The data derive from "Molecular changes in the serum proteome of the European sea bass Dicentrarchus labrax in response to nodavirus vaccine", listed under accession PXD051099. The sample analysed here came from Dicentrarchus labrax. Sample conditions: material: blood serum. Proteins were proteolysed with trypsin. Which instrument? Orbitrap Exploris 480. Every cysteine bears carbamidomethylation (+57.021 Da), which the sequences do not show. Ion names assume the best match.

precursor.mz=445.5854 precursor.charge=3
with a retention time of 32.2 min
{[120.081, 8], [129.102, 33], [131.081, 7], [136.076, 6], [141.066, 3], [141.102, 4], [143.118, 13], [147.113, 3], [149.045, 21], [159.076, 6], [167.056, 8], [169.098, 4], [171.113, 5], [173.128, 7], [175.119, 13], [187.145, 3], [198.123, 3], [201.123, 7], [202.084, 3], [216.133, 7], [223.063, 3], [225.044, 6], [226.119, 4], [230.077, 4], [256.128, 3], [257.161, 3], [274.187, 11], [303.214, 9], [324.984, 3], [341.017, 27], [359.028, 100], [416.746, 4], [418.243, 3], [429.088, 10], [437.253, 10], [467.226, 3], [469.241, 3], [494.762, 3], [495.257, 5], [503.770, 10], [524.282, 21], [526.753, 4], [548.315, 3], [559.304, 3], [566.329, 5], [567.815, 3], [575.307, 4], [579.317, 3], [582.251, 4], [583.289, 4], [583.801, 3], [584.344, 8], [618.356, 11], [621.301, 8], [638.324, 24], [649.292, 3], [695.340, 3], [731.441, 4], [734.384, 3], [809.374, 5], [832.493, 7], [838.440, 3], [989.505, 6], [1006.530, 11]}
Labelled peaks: 175.119 -> y1, 274.187 -> y2, 437.253 -> y3, 524.282 -> y4, 638.324 -> y5, 838.440 -> y7, 1006.530 -> y9, 503.770 -> y9++, 567.815 -> y10++, 201.123 -> b2, 584.344 -> b6, 257.161 -> y2-NH3, 621.301 -> y5-NH3, 734.384 -> y6-NH3, 989.505 -> y9-NH3, 494.762 -> y9-H2O++, 495.257 -> y9-NH3++, 559.304 -> y10-NH3++, 566.329 -> b6-H2O, 173.128 -> a2, 256.128 -> int(PAS), 136.076 -> imm Y
Peptide: LSKPASLNSYVR, 0.99
Modifications: none
Error: -0.8 ppm
Intensity explained: 32%
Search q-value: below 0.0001
Precursor neutral mass: 1333.734 Da
Likely also present: GTNDLTLTVDKR/3 at m/z 444.91, with 159.076 -> b2, 303.214 -> y2, 418.243 -> y3, 618.356 -> y5, 731.441 -> y6, 832.493 -> y7